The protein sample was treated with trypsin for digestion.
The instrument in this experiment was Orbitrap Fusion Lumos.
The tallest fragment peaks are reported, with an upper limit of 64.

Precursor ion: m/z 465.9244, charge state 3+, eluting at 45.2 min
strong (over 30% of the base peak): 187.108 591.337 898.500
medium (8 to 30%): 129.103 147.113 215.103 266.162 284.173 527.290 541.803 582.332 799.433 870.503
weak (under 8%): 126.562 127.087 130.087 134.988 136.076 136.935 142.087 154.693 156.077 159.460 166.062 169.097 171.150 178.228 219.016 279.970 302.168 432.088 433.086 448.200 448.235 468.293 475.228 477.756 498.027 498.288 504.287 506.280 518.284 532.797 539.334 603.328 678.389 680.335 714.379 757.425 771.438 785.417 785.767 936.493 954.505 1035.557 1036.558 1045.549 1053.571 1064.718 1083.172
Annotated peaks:
- y_1 +K, 147.113
- y_2 +H, 284.173
- y_4 +AL, 468.293
- y_8++, 498.288
- y_9++ +S, 541.803
- y_10++ +V, 591.337
- b_2 +DV, 215.103
- b_7, 799.433
- y_1-H2O, 129.103
- y_1-NH3, 130.087
- y_2-H2O, 266.162
- y_9-H2O++, 532.797
- y_10-H2O++, 582.332
- a_2, 187.108
- a_7, 771.438
Proposed peptide: DVVSERLEALHK (high, 99%)
Precursor error: -0.3 ppm
Intensity explained: 63%
Backbone bonds with an ion: 7 of 11
Neutral mass: 1394.751 Da